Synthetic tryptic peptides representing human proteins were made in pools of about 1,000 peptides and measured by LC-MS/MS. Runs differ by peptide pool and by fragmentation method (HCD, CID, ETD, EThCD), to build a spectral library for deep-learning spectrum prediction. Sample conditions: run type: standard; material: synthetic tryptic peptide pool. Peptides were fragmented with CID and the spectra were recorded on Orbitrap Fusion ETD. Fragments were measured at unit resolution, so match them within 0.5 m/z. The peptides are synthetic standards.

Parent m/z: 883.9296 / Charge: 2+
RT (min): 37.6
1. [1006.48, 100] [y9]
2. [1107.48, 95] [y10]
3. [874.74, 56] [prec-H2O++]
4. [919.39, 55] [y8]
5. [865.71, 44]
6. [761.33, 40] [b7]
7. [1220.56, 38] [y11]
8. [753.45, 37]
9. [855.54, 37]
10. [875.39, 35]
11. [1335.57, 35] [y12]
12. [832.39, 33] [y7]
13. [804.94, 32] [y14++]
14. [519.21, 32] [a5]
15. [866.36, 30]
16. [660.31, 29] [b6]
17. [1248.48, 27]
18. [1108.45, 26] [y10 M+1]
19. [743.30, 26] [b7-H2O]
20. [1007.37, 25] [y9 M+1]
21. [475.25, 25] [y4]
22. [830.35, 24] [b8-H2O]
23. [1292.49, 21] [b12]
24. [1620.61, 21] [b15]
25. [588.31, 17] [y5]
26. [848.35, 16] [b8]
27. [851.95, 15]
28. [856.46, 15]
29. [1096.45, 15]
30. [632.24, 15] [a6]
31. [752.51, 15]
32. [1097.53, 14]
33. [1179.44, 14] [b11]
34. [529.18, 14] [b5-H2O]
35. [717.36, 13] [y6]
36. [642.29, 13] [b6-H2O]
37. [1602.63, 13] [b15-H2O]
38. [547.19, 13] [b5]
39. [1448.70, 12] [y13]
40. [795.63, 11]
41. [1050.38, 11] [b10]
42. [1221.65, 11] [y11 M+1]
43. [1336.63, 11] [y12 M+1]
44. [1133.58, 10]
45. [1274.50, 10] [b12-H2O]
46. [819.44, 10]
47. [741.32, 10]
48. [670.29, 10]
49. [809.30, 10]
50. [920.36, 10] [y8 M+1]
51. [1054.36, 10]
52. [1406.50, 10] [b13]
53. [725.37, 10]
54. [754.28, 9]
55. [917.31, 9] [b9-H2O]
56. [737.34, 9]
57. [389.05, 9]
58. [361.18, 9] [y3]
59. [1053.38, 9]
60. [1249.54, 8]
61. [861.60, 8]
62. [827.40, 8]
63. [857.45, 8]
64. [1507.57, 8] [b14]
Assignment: SAC(+57.02)LDLTSSDELNTIK
Confidence: 0.99
Modifications: carbamidomethylation on C3
Chemical formula: C72H123N19O30S
Calculated monoisotopic mass: 1765.8404 Da
Mass error: +2.4 ppm
Intensity explained: 68%
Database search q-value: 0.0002
Neutral mass: 1765.845 Da
Order taken from the database: S1-A2